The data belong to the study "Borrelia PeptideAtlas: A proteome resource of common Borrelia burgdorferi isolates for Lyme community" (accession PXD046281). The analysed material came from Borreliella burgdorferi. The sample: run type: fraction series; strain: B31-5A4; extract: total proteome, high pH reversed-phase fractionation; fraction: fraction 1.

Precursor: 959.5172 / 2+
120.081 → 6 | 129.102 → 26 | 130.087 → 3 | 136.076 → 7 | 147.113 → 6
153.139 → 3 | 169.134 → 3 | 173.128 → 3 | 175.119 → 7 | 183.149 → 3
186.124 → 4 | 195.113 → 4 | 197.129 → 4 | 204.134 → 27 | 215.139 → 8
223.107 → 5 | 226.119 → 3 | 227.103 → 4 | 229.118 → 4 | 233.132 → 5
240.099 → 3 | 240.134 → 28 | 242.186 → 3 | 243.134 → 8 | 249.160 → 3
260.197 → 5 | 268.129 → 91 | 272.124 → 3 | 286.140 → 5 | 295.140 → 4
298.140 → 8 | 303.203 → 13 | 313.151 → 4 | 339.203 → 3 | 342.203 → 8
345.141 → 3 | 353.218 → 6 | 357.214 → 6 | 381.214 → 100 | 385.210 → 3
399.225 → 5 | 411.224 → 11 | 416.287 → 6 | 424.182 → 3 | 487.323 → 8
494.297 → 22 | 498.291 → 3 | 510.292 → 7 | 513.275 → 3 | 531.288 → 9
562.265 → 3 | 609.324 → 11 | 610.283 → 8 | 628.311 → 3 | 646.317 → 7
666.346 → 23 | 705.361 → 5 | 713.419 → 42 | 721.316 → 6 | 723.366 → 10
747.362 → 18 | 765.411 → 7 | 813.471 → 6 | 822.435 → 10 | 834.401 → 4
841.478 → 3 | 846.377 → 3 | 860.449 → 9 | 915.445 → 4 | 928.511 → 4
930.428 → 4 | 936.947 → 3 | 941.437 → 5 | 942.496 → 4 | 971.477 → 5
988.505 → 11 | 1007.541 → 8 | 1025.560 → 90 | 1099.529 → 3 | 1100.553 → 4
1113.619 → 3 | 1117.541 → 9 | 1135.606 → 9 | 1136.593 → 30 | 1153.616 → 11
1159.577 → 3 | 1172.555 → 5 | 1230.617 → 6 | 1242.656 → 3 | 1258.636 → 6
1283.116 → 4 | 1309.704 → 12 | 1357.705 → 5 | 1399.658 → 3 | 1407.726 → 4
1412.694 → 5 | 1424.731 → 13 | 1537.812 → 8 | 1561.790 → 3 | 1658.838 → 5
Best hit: unidentified